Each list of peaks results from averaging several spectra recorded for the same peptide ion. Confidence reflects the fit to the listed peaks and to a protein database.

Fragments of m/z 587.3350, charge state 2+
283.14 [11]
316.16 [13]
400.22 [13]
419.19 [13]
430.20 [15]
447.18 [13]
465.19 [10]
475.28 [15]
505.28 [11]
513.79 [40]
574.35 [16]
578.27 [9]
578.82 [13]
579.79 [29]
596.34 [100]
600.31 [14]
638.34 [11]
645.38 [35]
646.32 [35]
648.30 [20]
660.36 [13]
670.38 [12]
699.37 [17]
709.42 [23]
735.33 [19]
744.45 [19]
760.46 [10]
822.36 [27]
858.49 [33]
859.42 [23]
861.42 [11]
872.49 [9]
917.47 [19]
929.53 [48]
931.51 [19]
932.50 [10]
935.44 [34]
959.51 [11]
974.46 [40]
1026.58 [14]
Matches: {"FPANVAVQVTK": "99%"}
Modified residues: none | Bond coverage: 7 of 10
Labelled peaks:
475.28: y4
574.35: y5
645.38: y6
744.45: y7
858.49: y8
929.53: y9
1026.58: y10
513.79: y10(2+)
316.16: b3
430.20: b4
600.31: b6
699.37: b7
505.28: y10-NH3(2+)
283.14: int PAN

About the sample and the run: Species of origin: Zea mays. How were the ions fragmented? By CID.